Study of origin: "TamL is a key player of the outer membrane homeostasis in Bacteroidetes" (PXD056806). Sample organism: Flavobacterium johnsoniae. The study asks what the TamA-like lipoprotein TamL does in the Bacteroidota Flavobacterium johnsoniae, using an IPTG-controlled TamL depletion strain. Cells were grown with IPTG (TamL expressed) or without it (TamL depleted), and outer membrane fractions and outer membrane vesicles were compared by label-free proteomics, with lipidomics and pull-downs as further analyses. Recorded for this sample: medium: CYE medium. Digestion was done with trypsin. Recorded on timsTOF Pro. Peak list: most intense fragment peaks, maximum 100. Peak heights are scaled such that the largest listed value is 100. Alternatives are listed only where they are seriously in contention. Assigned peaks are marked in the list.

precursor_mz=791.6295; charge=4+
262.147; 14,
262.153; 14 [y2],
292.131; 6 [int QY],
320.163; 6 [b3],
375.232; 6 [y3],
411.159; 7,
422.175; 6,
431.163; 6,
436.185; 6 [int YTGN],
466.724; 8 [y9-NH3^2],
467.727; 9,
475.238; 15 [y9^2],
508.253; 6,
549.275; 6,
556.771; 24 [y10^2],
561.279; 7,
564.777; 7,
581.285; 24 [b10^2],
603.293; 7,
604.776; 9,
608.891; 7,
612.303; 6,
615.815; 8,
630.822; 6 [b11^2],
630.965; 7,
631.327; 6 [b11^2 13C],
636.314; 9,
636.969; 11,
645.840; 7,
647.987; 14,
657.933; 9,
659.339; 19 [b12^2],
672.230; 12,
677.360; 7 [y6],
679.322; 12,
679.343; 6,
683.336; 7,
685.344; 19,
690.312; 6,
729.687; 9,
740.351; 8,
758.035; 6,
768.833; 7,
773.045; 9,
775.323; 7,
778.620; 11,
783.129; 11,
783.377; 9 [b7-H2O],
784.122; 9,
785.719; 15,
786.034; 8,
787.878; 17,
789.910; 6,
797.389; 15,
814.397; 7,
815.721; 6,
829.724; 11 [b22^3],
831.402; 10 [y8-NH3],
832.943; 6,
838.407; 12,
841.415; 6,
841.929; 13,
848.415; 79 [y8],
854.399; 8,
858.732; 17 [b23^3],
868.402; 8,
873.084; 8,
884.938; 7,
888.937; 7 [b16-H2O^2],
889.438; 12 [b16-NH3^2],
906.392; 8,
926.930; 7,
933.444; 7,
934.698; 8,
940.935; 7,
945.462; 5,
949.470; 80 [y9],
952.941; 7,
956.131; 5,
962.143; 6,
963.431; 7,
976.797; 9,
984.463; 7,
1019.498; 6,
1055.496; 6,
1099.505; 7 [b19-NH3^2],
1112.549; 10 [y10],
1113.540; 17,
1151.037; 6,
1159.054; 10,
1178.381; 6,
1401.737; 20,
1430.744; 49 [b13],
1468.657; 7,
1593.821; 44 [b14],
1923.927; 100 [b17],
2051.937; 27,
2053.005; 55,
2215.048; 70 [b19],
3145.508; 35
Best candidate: TFADKHTVNFVGLYSNEQYTGNSSQISR
Estimated probability: 99%
Modified residues: none | Bonds covered: 14 of 27 | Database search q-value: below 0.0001 | Species: Flavobacterium johnsoniae | Measured neutral mass: 3162.489 Da | Residues whose order the peaks leave open: T1-A3, D4-F10, S15-E17, G21-N22, S24-Q25, S27-R28